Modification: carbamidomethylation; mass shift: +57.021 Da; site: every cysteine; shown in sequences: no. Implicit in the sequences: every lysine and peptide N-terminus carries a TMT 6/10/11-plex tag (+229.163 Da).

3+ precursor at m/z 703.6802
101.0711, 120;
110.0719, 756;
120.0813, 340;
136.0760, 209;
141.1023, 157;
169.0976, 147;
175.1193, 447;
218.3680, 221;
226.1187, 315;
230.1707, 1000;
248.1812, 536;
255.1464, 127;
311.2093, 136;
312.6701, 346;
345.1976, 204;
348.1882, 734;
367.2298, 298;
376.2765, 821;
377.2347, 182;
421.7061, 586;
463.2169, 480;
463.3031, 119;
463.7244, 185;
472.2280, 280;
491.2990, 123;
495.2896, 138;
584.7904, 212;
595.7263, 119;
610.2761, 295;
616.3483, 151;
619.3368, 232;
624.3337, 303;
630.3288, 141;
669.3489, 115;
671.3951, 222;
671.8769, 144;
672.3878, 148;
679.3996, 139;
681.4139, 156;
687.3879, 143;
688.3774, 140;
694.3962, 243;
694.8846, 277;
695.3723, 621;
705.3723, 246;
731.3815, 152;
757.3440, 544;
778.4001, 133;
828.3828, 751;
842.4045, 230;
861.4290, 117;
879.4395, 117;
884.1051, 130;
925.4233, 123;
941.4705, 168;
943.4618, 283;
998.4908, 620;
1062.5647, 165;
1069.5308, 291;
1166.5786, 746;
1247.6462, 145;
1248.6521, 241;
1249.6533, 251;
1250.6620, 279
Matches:
  HQEAM[+15.9949]TPAGLAFFQCR (0.99)
Elemental formula: C89[13C]4H142N25[15N]O26S2 | Calculated mass: 2108.0135 Da | Mass error: +2.5 ppm | Intensity explained: 58% | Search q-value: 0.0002 | Protein: Large ribosomal subunit protein mL38 (Mrpl38, Q5PQN9) | Location: 307-322 | Species: Rattus norvegicus | Measured neutral mass: 2108.019 Da
Peak labels: {"immonium Q": 101.0711, "immonium H": 110.0719, "immonium F": 120.0813, "internal-PA-CO": 141.1023, "internal-PA": 169.0976, "y1": 175.1193, "internal-PAG": 226.1187, "intact tag": 230.1707, "b3²⁺": 312.6701, "b4²⁺": 348.1882, "b1": 367.2298, "b5²⁺": 421.7061, "b6²⁺": 472.2280, "b2": 495.2896, "b9²⁺": 584.7904, "y4": 610.2761, "b3": 624.3337, "b4": 695.3723, "y5": 757.3440, "y6": 828.3828, "b5": 842.4045, "b14-NH3²⁺": 879.4395, "y7": 941.4705, "b6": 943.4618, "y8": 998.4908, "y9": 1069.5308, "y10": 1166.5786}

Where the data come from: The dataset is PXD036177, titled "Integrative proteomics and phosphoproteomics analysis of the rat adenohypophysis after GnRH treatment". The sample comes from Rattus norvegicus. Conditions of this sample: material: adenohypophysis; multiplexed conditions: negative control and GnRH (gonadorelin) treated. Cleaved with trypsin. The mass spectrometer used was Q Exactive HF, with HCD as the fragmentation method.